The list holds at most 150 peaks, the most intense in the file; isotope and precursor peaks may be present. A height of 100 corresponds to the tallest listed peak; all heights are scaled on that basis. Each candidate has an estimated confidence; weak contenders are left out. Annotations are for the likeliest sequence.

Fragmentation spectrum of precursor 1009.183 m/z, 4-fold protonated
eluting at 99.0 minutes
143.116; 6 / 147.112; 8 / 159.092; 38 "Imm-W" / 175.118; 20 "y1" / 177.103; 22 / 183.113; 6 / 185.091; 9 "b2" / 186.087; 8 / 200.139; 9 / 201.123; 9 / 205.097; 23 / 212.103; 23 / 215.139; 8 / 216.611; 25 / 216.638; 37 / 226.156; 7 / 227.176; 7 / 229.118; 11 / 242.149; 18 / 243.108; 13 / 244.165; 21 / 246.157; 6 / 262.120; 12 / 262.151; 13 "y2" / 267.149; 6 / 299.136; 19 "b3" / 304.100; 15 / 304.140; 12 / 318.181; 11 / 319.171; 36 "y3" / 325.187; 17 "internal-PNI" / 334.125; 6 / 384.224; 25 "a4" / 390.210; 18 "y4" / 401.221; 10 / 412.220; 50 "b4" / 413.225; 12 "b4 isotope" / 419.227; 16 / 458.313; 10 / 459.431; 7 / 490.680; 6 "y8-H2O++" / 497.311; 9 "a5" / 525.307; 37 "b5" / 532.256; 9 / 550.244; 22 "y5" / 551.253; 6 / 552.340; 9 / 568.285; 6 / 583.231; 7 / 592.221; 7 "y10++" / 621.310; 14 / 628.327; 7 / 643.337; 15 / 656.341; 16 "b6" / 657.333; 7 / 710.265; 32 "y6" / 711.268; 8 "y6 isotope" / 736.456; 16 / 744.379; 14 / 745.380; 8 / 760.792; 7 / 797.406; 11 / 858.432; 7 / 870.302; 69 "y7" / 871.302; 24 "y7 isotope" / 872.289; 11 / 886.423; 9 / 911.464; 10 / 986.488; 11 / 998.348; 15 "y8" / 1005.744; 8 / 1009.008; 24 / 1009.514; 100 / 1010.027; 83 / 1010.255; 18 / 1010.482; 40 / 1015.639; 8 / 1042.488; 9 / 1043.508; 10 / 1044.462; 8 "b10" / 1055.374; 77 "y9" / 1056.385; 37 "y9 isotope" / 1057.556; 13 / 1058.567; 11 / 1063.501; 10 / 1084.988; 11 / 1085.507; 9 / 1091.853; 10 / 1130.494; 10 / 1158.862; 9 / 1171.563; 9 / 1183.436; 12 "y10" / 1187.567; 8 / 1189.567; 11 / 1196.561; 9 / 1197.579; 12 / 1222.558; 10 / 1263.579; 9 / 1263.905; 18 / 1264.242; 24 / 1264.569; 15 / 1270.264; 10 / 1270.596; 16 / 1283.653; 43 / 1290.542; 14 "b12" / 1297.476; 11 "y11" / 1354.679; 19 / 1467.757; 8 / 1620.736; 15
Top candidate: SPNIIMSDADMDWAVEQAHFALFFNQGQC(cam)C(cam)C(cam)AGSR
Est. probability: 99%
PTMs: carbamidomethylation on C29, carbamidomethylation on C30 and carbamidomethylation on C31 | Chemical formula: C171H253N49O55S5 | Calculated mass: 4032.7110 Da | Explained intensity: 36% | Backbone bonds with an ion: 18 of 34 | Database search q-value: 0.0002 | Source protein: Aldehyde dehydrogenase, mitochondrial (ALDH2, P20000) | Residues: 293-327 | Precursor neutral mass: 4032.703 Da | Order not shown by the fragments: S1-P2, S7-D10, M11-D12, W13-F24

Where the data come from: The sample under study is from Bos taurus. The sample: material: anterior pituitary; time: 21 weeks of age. Enzyme used for proteolysis: trypsin. Spectra were acquired by HCD fragmentation; the instrument was Q Exactive HF.